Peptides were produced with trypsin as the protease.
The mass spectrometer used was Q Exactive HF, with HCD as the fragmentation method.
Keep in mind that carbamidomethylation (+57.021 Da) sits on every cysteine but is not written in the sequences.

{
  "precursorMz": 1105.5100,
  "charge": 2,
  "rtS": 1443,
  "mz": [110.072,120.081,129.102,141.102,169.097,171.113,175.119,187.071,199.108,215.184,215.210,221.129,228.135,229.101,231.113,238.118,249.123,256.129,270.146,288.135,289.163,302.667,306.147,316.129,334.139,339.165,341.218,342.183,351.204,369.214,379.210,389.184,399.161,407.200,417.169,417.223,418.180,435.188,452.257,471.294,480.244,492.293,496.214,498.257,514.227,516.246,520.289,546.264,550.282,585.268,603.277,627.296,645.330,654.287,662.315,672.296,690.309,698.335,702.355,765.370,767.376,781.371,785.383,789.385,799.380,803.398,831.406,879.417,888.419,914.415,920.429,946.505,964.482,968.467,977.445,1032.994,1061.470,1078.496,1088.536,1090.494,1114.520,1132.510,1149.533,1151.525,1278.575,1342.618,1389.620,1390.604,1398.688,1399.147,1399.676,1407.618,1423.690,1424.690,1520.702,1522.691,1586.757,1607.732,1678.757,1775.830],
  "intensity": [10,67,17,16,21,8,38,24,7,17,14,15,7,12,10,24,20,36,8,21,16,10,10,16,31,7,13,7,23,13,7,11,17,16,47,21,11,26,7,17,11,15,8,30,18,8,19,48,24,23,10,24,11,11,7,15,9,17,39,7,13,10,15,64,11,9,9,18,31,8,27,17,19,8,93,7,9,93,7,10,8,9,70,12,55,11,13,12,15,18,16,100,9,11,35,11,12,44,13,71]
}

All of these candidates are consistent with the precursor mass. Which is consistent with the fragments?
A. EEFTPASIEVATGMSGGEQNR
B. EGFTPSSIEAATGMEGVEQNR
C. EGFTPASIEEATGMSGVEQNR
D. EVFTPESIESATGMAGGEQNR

Answer: C
The b and y ions that match come to 6 for A, 14 for B, 26 for C and 7 for D.

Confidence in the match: 99%
Explained peaks:
imm F	120.081
internal-PA-CO	141.102
internal-PA	169.097
internal-TP-CO	171.113
y1	175.119
b2	187.071
internal-TP	199.108
internal-FT-CO	221.129
internal-FT-H2O	231.113
internal-PAS-H2O	238.118
internal-FT	249.123
internal-PAS	256.129
internal-TPA	270.146
y2	289.163
a3	306.147
b3-H2O	316.129
b3	334.139
internal-PASI	369.214
y3	417.223
b4	435.188
internal-PASIE	498.257
b5-H2O	514.227
y4	546.264
b6-H2O	585.268
b6	603.277
internal-PASIEE	627.296
y5	645.330
a7	662.315
b7-H2O	672.296
b7	690.309
y6	702.355
b8-H2O	785.383
y7	789.385
b8	803.398
y17-H2O++	879.417
y17++	888.419
b9-H2O	914.415
y8	920.429
y9	977.445
b10	1061.470
y10	1078.496
b11-H2O	1114.520
b11	1132.510
y11	1149.533
y12	1278.575
y13-H2O	1389.620
y13-NH3	1390.604
y13	1407.618
y14	1520.702
y15	1607.732
y16	1678.757
y17	1775.830